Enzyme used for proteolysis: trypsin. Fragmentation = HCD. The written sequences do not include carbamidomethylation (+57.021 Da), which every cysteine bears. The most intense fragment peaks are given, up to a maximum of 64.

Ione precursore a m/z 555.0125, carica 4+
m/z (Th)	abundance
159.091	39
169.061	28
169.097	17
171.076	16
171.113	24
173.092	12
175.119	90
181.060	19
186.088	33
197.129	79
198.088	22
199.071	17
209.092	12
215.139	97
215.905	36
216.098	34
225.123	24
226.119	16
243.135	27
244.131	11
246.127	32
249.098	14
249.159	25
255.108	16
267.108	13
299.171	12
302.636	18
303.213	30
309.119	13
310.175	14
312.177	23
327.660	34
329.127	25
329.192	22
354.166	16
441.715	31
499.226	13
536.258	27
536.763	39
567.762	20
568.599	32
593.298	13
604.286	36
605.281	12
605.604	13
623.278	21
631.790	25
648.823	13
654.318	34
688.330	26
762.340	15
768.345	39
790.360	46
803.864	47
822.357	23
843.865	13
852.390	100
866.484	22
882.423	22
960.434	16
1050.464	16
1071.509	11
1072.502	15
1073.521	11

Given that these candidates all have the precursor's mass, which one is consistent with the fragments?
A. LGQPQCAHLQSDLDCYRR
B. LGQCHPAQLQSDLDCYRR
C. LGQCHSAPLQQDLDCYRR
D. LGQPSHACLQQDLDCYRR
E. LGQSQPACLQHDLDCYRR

E; LGQSQPACLQHDLDCYRR. Ion types: b and y; matched: 8 for A, 8 for B, 8 for C, 8 for D and 15 for E.

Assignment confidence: secure
Peaks accounted for:
ion	m/z
b2	171.113
y1	175.119
b3	299.171
y4 2+	327.660
internal-PAC	329.127
y6 2+	441.715
y7 2+	499.226
y8 2+	567.762
y13 3+	568.599
b6-H2O	593.298
y9-NH3 2+	623.278
y9 2+	631.790
y4	654.318
y10 2+	688.330
y11 2+	768.345
y12 2+	803.864
y13-NH3 2+	843.865
y13 2+	852.390
y6	882.423